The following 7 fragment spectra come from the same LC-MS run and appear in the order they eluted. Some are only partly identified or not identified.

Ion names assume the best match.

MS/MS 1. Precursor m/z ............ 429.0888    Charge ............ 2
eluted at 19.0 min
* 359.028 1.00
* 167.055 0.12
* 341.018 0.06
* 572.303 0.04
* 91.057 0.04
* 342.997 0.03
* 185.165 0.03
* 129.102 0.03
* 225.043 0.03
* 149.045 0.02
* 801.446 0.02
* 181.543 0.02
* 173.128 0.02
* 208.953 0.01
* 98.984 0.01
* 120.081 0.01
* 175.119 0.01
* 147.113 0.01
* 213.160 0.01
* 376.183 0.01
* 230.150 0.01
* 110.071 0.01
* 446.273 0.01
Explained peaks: none made
Candidates: unidentified

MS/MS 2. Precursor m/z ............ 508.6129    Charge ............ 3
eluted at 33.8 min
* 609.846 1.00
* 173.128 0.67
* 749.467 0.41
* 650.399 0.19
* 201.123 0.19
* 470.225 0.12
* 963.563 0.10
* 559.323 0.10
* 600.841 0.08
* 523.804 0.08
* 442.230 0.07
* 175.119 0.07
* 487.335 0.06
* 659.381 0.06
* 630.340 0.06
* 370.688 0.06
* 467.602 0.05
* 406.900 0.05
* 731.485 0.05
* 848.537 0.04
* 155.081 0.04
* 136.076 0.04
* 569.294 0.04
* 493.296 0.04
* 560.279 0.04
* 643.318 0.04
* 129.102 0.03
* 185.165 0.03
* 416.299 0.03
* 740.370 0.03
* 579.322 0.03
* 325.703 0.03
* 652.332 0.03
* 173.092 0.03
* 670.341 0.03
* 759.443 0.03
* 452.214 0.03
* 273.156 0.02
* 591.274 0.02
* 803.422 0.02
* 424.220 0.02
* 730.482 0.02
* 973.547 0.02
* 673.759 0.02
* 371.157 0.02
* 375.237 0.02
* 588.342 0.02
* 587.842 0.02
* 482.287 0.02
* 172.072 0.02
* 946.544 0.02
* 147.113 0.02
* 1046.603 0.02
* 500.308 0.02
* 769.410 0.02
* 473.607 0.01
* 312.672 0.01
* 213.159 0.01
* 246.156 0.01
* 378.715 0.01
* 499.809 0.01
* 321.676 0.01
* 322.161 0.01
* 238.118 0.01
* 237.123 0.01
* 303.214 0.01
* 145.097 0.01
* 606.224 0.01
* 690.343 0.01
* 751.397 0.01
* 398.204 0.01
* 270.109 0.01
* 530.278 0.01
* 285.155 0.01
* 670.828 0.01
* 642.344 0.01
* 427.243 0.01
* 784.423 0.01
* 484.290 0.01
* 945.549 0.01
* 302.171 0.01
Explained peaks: none made
Candidates: no reliable match

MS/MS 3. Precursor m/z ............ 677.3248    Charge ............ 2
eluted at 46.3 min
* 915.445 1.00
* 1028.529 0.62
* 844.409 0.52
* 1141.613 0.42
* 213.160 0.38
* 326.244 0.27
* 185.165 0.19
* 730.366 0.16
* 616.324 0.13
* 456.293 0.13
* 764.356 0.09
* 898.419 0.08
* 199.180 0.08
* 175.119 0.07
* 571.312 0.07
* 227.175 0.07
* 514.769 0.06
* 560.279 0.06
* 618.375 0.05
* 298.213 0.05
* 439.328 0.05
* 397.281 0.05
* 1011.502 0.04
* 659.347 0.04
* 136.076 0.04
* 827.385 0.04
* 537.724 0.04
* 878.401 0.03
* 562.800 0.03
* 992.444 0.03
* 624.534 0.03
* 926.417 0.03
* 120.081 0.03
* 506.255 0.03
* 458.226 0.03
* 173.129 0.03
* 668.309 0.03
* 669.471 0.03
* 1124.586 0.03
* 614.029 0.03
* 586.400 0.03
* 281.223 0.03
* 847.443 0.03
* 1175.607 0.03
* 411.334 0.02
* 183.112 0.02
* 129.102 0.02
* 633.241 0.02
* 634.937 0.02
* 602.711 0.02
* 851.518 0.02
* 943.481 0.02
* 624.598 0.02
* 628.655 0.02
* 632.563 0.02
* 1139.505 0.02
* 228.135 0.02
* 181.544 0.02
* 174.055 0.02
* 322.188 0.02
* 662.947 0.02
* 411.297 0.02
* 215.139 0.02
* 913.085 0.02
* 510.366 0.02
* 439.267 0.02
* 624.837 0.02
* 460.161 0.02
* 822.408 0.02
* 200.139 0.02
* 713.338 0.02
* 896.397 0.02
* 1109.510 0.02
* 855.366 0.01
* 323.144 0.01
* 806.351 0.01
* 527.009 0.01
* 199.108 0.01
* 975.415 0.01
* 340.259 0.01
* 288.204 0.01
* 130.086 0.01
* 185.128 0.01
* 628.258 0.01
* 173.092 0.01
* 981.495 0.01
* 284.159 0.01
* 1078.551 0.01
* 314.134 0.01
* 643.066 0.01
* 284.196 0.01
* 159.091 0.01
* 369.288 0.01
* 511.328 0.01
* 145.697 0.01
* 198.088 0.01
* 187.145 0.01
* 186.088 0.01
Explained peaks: 175.119: y1, 322.188: y2, 764.356: y6, 878.401: y7, 992.444: y8, 1139.505: y9, 215.139: b2, 975.415: y8-NH3, 187.145: a2, 120.081: Imm-F
Candidates:
1. LTFNNPTEDFR, 90%
Calculated mass: 1352.6361 Da; Precursor error: -0.8 ppm; Explained intensity: 6%; From protein: Protein AF-9 (MLLT3, P42568); Position in protein: 122-132; Organism: Homo sapiens
Probable second peptide in the scan: LVILANNC(cam)PALR (2+, m/z 677.39): 213.160: b2, 288.204: y2, 326.244: b3, 439.328: b4, 456.293: y4, 510.366: b5, 616.324: y5, 730.366: y6, 844.409: y7, 915.445: y8, 1028.529: y9, 1141.613: y10

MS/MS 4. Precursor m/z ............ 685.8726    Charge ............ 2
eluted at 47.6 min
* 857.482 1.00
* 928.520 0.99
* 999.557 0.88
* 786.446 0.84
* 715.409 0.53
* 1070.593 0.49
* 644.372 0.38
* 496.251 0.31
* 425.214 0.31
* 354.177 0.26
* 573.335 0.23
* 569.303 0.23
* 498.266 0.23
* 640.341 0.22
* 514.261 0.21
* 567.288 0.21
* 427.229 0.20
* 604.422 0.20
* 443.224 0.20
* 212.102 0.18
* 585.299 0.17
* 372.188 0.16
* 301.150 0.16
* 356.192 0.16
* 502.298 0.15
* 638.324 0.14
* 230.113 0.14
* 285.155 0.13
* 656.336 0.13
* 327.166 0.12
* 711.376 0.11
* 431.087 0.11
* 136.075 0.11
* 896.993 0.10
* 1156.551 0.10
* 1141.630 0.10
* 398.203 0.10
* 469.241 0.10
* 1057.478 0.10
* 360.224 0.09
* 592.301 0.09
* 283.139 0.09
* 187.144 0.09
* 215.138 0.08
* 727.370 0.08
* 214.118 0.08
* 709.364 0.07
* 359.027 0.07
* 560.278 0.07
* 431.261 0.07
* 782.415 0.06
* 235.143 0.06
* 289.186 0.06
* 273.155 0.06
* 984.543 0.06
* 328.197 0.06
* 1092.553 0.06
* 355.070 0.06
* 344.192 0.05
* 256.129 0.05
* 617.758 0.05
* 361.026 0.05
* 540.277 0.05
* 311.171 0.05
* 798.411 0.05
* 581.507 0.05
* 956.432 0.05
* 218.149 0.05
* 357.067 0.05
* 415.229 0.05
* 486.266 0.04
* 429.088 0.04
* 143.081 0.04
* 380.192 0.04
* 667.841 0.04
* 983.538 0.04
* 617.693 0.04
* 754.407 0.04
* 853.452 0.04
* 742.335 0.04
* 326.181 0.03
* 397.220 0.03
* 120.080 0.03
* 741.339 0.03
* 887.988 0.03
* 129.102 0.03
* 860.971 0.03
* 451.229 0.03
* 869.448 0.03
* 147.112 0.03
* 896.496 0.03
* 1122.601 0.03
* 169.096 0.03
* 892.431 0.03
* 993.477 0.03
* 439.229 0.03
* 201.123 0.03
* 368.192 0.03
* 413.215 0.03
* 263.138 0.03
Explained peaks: 147.112: y1, 218.149: y2, 640.341: y5, 727.370: y6, 644.372: b7, 129.102: y1-H2O, 201.123: y2-NH3, 709.364: y6-H2O, 256.129: b3-H2O
Candidates:
1. TATTVGISREHAK, 90%
Calculated mass: 1369.7314 Da; Precursor error: -0.5 ppm; Explained intensity: 7%; From protein: DNA polymerase subunit gamma-1 (POLG, P54098); Position in protein: 935-947; Organism: Homo sapiens

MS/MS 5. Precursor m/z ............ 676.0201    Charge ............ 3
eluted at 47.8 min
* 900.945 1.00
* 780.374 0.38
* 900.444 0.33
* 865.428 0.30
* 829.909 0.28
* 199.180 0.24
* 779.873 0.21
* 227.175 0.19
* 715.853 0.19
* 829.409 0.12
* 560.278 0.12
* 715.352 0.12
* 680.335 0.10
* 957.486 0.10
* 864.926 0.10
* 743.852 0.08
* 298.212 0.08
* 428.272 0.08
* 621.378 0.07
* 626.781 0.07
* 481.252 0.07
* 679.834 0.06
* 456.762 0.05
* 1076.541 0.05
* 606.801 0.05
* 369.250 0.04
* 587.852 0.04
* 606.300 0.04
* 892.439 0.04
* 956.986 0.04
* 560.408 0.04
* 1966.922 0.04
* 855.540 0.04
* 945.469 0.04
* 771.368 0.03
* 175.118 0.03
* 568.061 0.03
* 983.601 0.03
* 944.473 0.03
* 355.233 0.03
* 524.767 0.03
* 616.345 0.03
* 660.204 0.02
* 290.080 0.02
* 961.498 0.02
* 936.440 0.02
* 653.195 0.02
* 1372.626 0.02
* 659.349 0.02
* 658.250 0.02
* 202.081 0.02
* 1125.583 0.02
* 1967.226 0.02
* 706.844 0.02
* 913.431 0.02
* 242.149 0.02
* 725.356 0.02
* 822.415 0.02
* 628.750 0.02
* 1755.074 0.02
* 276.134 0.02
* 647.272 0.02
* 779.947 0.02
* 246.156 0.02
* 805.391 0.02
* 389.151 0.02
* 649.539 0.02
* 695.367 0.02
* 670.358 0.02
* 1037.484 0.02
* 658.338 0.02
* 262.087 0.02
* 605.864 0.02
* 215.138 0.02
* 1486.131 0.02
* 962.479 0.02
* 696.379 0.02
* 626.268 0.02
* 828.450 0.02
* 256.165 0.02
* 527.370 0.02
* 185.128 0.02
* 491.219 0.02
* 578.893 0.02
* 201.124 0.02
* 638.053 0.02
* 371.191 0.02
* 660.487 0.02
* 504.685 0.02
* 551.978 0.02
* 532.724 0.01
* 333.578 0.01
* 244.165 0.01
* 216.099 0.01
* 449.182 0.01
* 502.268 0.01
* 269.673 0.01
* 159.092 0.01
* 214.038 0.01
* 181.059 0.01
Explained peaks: 175.118: y1, 428.272: y3, 961.498: y8, 481.252: y8^2+, 524.767: y9^2+, 606.300: y10^2+, 679.834: y11^2+, 715.352: y12^2+, 779.873: y13^2+, 829.409: y14^2+, 864.926: y15^2+, 900.444: y16^2+, 956.986: y17^2+, 227.175: b2, 298.212: b3, 369.250: b4, 944.473: y8-NH3, 706.844: y12-NH3^2+, 199.180: a2, 242.149: int. AAV, 256.165: int. LAA, 355.233: int. LAAV, 371.191: int. AAVE, 606.801: y10^2+ M+1, 715.853: y12^2+ M+1, 780.374: y13^2+ M+1
Candidates:
1. LLAAVEAFYSPPSHDRPR, 99%
Calculated mass: 2025.0432 Da; Precursor error: -2.3 ppm; Explained intensity: 42%; From protein: Calcium homeostasis endoplasmic reticulum protein (CHERP, Q8IWX8); Position in protein: 686-703; Organism: Homo sapiens

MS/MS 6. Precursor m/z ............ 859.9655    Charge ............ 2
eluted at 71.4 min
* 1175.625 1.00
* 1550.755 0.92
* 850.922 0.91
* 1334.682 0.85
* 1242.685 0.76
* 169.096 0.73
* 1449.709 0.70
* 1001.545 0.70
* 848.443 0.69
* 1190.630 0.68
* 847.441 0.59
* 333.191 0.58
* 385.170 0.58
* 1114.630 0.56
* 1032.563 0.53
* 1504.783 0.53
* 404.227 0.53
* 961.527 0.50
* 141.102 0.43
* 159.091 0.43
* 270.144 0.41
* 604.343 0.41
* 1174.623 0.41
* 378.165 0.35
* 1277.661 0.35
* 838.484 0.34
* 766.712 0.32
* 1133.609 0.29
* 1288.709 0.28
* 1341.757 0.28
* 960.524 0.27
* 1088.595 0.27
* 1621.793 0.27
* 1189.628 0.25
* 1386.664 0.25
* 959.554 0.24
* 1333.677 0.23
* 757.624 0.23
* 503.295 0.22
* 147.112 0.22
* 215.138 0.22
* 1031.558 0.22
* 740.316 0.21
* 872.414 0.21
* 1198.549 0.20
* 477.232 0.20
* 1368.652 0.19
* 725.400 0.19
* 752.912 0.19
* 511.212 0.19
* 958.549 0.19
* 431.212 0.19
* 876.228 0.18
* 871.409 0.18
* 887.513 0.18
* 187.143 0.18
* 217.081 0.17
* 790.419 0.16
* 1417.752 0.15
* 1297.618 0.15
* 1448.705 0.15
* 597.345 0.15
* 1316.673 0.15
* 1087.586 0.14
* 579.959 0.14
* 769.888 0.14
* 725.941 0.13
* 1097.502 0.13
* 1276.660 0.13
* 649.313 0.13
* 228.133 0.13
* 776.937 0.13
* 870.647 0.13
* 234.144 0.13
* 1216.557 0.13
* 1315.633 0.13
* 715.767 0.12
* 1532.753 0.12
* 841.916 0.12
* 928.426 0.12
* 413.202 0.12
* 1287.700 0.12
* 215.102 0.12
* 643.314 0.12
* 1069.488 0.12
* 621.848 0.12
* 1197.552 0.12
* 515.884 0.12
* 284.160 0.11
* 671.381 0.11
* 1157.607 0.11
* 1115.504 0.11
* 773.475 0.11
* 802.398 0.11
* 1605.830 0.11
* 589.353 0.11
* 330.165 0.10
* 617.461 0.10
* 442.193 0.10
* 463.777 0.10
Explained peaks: 597.345: y5, 725.400: y6, 838.484: y7, 1001.545: y8, 1114.630: y9, 1242.685: y10, 621.848: y10^2+, 1341.757: y11, 671.381: y11^2+, 752.912: y12^2+, 215.102: b2, 378.165: b3, 477.232: b4
Candidates:
1. DVYVQLYLQHLTAR, 90%
Calculated mass: 1717.9152 Da; Precursor error: +0.8 ppm; Explained intensity: 15%; From protein: Lamina-associated polypeptide 2, isoform alpha (TMPO, P42166); Position in protein: 35-48; Organism: Homo sapiens
Probable second peptide in the scan: ITSELSEANALELLSK (2+, m/z 859.46): 147.112: y1, 215.138: b2, 234.144: y2, 431.212: b4, 589.353: y5, 773.475: y7, 887.513: y8, 958.549: y9, 1087.586: y10, 1174.623: y11, 1287.700: y12

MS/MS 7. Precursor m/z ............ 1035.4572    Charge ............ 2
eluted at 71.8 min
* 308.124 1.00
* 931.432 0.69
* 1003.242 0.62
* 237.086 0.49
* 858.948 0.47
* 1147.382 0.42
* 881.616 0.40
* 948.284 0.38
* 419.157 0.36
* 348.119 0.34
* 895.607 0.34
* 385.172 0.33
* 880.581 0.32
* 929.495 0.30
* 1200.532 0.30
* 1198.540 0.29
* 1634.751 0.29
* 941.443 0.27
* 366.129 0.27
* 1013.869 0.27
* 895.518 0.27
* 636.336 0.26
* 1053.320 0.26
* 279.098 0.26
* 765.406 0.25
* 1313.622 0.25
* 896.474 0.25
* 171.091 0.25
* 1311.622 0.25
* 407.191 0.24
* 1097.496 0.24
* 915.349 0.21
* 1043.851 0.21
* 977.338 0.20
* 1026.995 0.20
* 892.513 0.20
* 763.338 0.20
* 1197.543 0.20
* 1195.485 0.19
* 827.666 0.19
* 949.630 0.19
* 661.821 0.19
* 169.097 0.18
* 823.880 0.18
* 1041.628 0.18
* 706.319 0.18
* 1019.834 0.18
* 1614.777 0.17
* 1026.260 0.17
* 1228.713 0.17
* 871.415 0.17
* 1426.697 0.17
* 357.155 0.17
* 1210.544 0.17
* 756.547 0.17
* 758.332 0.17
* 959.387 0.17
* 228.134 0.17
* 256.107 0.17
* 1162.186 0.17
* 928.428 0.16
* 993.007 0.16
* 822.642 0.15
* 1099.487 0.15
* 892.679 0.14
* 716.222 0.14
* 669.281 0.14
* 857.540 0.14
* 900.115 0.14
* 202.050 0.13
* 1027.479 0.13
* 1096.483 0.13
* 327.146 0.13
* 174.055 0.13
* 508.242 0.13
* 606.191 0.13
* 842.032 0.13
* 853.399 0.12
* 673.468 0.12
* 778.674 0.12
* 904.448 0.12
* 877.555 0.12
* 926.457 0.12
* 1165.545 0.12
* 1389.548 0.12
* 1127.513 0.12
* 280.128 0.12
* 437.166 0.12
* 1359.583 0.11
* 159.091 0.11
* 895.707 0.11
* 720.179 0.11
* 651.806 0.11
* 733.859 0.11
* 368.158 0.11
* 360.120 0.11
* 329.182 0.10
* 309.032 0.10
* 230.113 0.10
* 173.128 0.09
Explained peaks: none made
Candidates: no reliable match

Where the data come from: Origin (species): Homo sapiens. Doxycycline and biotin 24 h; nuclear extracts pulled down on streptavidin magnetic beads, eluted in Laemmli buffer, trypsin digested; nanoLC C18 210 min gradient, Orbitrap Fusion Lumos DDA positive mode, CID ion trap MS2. Protease used: trypsin. Spectra were recorded on Orbitrap Fusion Lumos using HCD fragmentation.